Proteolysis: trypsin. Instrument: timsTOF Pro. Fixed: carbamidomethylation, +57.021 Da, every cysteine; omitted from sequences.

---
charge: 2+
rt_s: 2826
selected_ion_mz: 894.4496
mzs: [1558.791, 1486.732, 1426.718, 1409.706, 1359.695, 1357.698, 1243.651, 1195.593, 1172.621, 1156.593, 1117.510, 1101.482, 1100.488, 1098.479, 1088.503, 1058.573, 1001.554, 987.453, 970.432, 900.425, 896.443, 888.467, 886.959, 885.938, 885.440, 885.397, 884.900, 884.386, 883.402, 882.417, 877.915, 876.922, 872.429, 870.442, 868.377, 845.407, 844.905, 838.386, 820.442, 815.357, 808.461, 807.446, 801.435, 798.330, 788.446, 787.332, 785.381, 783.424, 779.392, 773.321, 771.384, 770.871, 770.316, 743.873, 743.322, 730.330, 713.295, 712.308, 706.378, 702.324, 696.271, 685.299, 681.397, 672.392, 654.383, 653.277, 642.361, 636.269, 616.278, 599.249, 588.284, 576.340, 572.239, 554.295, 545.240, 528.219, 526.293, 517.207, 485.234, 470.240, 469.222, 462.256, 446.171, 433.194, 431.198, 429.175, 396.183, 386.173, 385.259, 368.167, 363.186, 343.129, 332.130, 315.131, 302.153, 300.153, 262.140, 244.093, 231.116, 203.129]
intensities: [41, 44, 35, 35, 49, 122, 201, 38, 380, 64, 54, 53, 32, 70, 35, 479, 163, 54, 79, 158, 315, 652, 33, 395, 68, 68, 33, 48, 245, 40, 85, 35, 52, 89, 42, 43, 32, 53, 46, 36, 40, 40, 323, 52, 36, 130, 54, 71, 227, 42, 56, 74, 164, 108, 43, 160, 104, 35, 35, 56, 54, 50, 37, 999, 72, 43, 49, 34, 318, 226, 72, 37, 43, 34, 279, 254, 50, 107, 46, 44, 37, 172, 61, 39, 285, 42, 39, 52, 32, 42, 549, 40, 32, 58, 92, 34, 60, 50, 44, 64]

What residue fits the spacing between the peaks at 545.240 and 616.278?
Between the peaks lies a gap of 71.038, matching alanine (A), for which the residue mass is 71.037.

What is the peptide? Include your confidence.
1. VMAENANGLSEPLVTDK [0.99]

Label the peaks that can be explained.
672.392 (y6), 888.467 (y8), 363.186 (y3), 1058.573 (y10), 885.938 (prec-NH3++), 1172.621 (y11), 801.435 (y7), 616.278 (b6), 431.198 (b4), 545.240 (b5), 883.402 (b9-NH3), 779.392 (y15++), 599.249 (b6-NH3), 1243.651 (y12), 462.256 (y4), 770.316 (b8-NH3), 1001.554 (y9), 900.425 (b9), 787.332 (b8), 1357.698 (y13), 743.873 (y14++), 713.295 (b7-NH3), 302.153 (b3), 970.432 (b10-NH3), 770.871 (y15-NH3++), 588.284 (a6), 654.383 (y6-H2O), 783.424 (y7-H2O), 1098.479 (b11-H2O), 885.440 (prec-H2O++), 446.171 (int(MAEN)), 262.140 (y2), 315.131 (int(AEN)), 987.453 (b10), 872.429 (a9), 244.093 (int(EN)), 231.116 (b2), 1486.732 (y14), 845.407 (y16++ iso1), 429.175 (int(ENAN)), 882.417 (b9-H2O), 712.308 (b7-H2O), 844.905 (y16++), 332.130 (int(MAE))

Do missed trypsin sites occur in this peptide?
No, none.

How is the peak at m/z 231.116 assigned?
m/z 231.116 is b2: the first 2 residues (VM), charge 1+.

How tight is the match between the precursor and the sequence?
Theory gives m/z 894.4458; the error is then +4.2 ppm.